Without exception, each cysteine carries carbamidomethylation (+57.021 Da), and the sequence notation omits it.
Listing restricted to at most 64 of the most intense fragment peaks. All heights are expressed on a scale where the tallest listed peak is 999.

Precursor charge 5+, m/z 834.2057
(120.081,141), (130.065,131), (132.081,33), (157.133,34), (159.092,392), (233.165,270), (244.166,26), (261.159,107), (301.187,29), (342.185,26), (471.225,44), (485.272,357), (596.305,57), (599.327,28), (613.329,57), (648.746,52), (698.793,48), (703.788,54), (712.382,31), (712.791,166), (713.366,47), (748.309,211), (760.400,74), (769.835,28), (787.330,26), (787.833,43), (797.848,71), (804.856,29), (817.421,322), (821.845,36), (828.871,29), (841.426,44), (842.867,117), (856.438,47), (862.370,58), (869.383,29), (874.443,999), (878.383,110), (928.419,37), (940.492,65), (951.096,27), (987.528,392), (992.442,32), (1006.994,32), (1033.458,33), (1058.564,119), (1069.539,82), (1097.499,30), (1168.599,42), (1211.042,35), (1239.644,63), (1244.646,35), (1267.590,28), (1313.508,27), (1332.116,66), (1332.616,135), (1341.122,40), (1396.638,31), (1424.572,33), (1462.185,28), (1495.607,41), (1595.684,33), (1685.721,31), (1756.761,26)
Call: LFPVCHDSDE[Dehydrated]SDTAKAVEVQNKPMIEWALGGFQPSGPK - 5%; or LFPVCHDSDESD[Dehydrated]TAKAVEVQNKPMIEWALGGFQPSGPK - 5%; or LFPVCHDSD[Dehydrated]ESDTAKAVEVQNKPMIEWALGGFQPSGPK - 5%; or LFPVCHDS[Dehydrated]DESDTAKAVEVQNKPMIEWALGGFQPSGPK - 5%
The fragments leave the site open.
Fragment annotation (top candidate): 244.166 [y2], 301.187 [y3], 485.272 [y5], 613.329 [y6], 760.400 [y7], 817.421 [y8], 874.443 [y9], 987.528 [y10], 1058.564 [y11], 1244.646 [y12], 261.159 [b2], 842.867 [b15++], 878.383 [b16++], 992.442 [b18++], 1341.122 [b24++], 1462.185 [b26++], 596.305 [y6-NH3], 856.438 [y9-H2O], 1033.458 [b19-NH3++], 1097.499 [b20-NH3++], 1332.116 [b24-H2O++], 1332.616 [b24-NH3++], 233.165 [a2], 342.185 [int PMI], 471.225 [int PMIE], 120.081 [F immonium], 159.092 [W immonium]

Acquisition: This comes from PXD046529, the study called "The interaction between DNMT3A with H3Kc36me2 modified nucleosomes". The analysed material came from Homo sapiens. Sample conditions: material: recombinant DNMT3A1 (1-427) in complex with H3Kc36me2 nucleosomes; treatment: EDC/sulfo-NHS cross-linking; extract: gel bands above DNMT3A1 1-427, tryptic digest. The protease used was trypsin. Source instrument: Orbitrap Fusion Lumos.